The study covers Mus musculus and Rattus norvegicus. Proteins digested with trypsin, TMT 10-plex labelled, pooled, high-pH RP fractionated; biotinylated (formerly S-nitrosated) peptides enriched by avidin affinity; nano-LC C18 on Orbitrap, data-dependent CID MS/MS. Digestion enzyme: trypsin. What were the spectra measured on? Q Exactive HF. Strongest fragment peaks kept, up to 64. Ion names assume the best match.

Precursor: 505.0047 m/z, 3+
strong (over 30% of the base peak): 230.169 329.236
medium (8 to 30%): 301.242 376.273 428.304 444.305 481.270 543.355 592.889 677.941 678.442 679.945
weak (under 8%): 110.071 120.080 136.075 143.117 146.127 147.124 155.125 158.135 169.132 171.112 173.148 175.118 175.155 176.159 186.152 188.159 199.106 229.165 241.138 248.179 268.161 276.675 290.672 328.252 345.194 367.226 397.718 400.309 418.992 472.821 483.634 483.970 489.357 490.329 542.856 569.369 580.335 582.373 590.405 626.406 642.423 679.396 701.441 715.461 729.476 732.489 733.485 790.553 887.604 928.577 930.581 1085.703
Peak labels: 376.273 is y1, 790.553 is y3, 887.604 is y4, 444.305 is y4^2, 1085.703 is y6, 543.355 is y6^2, 592.889 is y7^2, 329.236 is b1, 428.304 is b2, 626.406 is b4, 569.369 is b7^2, 301.242 is a1, 400.309 is a2, 230.169 is tag ion
Ranked matches:
1. (tmt)-VVPTPGK(tmt)K(tmt) - 99%
PTMs: a TMT 6/10/11-plex tag on the N-terminus, a TMT 6/10/11-plex tag on K7 and a TMT 6/10/11-plex tag on K8
Error: -5.6 ppm
Bonds covered: 5 of 7
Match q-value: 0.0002
Taxon: Rattus norvegicus
Residues whose order the peaks leave open: P3-T4, G6-K7